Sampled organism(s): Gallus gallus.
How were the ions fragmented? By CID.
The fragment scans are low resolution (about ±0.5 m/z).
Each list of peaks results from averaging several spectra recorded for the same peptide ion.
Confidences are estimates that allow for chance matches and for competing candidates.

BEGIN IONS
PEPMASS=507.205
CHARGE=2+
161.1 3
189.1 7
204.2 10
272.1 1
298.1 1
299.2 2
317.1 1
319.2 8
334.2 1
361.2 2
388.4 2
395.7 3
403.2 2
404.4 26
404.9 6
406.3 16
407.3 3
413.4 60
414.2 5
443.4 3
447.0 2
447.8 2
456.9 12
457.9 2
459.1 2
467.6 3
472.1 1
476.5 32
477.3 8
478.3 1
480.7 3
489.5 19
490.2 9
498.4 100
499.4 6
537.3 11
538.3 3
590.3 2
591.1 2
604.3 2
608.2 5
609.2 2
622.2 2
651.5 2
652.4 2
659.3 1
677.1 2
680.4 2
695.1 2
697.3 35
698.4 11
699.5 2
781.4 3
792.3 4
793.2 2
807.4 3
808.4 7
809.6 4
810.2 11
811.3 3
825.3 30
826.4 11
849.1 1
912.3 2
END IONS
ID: TSQC[Carbamidomethyl]MSDGK
Match probability: 99%
Intensity explained: 73%
Marked peaks:
161.1 a2+
189.1 b2+
204.2 y2+
319.2 y3+
404.4 y7-H2O++
406.3 y4+
407.3 y4+ isotope
413.4 y7++
456.9 y8++
498.4 precursor-H2O++
537.3 y5+
538.3 y5+ isotope
590.3 b5-H2O+
608.2 b5+
609.2 b5+ isotope
697.3 y6+
698.4 y6+ isotope
792.3 b7-H2O+
807.4 y7-H2O+
808.4 y7-NH3+
809.6 y7-NH3+ isotope
810.2 b7+
811.3 b7+ isotope
825.3 y7+
826.4 y7+ isotope
912.3 y8+